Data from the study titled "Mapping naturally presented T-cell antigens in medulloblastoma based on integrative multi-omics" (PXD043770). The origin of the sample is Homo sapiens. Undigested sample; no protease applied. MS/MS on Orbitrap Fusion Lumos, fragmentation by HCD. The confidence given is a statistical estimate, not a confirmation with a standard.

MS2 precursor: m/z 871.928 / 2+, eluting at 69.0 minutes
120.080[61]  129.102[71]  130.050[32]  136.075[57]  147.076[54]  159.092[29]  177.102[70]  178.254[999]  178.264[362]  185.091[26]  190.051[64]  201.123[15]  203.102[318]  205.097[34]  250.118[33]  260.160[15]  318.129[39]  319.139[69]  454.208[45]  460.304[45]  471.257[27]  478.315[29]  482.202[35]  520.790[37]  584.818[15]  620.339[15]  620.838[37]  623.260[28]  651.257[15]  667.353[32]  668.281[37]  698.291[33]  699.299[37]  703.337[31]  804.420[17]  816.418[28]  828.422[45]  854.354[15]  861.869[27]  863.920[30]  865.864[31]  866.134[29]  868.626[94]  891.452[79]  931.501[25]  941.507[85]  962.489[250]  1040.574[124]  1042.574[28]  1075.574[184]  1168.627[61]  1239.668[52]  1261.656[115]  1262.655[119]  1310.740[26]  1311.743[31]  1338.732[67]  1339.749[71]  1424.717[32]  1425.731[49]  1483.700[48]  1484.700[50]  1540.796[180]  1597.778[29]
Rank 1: GFNYWIASSRSVDLQ (near certain, 99%)
Molecular formula: C79H115N21O24; Explained intensity: 31%; Bonds covered: 9 of 14; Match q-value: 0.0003; Measured neutral mass: 1741.841 Da; Order not shown by the fragments: G1-F2, S9-D13
Matched peaks: 962.489 -> y9, 1075.574 -> y10, 1262.655 -> y11 isotope, 1261.656 -> y11, 891.452 -> y8, 177.102 -> a2, 319.139 -> b3, 120.080 -> immonium F, 136.075 -> immonium Y, 147.076 -> y1, 1484.700 -> b13 isotope, 1425.731 -> y12 isotope, 1483.700 -> b13, 454.208 -> a4, 668.281 -> b5, 482.202 -> b4, 205.097 -> b2, 1424.717 -> y12, 130.050 -> y1-NH3, 159.092 -> immonium W, 804.420 -> y7, 260.160 -> y2, 651.257 -> b5-NH3
Likely also present: NVERLSELVQAVSDPS [z=2] - 203.102 -> y2, 318.129 -> y3, 828.422 -> b7, 941.507 -> b8, 1040.574 -> b9, 1168.627 -> b10, 1239.668 -> b11, 1338.732 -> b12, 1540.796 -> b14